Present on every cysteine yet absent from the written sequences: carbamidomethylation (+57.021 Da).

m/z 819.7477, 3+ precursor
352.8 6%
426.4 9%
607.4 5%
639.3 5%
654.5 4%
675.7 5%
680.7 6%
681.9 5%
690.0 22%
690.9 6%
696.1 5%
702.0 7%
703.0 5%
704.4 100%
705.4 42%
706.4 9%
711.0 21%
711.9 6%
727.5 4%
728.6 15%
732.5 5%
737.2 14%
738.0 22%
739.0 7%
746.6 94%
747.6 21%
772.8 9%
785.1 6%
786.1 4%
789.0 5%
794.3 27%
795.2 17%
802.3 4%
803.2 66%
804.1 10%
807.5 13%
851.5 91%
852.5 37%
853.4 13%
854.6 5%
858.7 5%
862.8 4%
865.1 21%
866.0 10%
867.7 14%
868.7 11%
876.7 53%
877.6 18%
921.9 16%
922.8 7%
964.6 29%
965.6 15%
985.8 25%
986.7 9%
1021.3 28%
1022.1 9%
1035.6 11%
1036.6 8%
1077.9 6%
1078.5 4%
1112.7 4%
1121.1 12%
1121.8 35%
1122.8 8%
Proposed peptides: unassigned
Measured neutral mass: 2456.221 Da

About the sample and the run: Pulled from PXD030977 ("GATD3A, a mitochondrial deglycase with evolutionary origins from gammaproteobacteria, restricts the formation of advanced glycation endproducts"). Species sampled: Mus musculus. Sample details: strain: C57BL/6J; material: heart left ventricle mitochondria; genotype: Gatd3a FLAG knock-in (homozygous); extract: anti-FLAG co-immunoprecipitation of GATD3A. Proteins were cut into peptides with trypsin. The measurements used Orbitrap Fusion Lumos as the mass spectrometer and CID for fragmentation. Low-resolution MS/MS; allow 0.5 m/z on fragment masses.